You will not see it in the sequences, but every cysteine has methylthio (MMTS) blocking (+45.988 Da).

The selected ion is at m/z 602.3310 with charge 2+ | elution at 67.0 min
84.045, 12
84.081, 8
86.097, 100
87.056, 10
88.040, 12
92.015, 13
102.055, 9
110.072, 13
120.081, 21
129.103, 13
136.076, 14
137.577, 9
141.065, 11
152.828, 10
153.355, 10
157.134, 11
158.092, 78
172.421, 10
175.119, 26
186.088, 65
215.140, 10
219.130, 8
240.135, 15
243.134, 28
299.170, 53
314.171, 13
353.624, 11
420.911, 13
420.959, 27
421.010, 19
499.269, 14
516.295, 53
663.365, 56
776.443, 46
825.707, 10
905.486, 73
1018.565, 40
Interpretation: NALELFPMIR
Confidence in the match: almost certain
Modified residues: none
Theoretical neutral mass: 1202.6482 Da
Mass error: -0.6 ppm
Backbone bonds with an ion: 6 of 9
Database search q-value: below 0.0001
Species: Diaphorina citri
Order not shown by the fragments: N1-A2, P7-I9
Peak assignments: imm(E-H2O) (84.045), imm(L/I) (86.097), a1+ (87.056), imm(E) (102.055), imm(F) (120.081), a2+ (158.092), y1+ (175.119), b2+ (186.088), internal LE-CO (215.140), internal LE (243.134), b3+ (299.170), internal ALE (314.171), y4-NH3+ (499.269), y4+ (516.295), y5+ (663.365), y6+ (776.443), y7+ (905.486), y8+ (1018.565)

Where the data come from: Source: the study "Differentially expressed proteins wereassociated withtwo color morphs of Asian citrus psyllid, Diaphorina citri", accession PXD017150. Sample species: Diaphorina citri. The digest was prepared with trypsin. Data were collected on Q Exactive.